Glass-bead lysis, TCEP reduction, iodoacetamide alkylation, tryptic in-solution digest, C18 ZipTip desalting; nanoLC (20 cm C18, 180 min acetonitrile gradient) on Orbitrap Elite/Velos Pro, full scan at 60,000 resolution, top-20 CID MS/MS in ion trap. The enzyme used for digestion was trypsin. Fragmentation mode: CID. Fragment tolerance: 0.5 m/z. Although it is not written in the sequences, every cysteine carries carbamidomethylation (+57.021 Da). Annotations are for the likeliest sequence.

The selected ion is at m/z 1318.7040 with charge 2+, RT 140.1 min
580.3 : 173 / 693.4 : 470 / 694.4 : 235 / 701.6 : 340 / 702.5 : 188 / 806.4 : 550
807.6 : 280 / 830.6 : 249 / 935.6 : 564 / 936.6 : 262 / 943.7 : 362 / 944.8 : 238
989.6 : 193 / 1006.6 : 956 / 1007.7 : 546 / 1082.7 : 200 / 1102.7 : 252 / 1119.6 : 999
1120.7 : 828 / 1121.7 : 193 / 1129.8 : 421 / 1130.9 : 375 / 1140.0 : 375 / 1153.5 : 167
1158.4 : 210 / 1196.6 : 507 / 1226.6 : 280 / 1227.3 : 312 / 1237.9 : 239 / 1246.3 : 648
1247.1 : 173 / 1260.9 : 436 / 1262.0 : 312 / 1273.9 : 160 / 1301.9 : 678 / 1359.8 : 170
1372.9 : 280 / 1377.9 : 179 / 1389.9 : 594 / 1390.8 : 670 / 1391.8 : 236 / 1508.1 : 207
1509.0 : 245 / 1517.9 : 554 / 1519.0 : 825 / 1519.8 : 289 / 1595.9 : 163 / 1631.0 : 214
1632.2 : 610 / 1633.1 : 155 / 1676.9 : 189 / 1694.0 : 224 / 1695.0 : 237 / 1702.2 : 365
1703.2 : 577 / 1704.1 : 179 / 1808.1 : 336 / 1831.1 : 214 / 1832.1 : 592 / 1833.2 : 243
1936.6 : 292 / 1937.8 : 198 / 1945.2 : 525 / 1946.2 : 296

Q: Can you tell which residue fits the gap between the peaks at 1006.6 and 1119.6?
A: A gap of 113.0 fits leucine or isoleucine (L/I), residue mass 113.1.

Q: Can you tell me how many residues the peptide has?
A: Length: 23 residues.

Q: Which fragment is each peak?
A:
580.3	b5
693.4	b6
694.4	b6 M+1
701.6	y6
702.5	y6 M+1
806.4	b7
807.6	b7 M+1
830.6	y7
935.6	b8
936.6	b8 M+1
943.7	y8
944.8	y8 M+1
989.6	b9-NH3
1006.6	b9
1007.7	b9 M+1
1102.7	b10-NH3
1119.6	b10
1120.7	b10 M+1
1129.8	y10
1130.9	y10 M+1
1260.9	y11
1262.0	y11 M+1
1359.8	b12-NH3
1372.9	y12-NH3
1389.9	y12
1517.9	y13
1631.0	y14
1676.9	b15-NH3
1694.0	b15
1695.0	b15 M+1
1702.2	y15
1831.1	y16

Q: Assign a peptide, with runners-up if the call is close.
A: ANHEQIIEAIKEMSVLELNDLVK
Confidence: 99%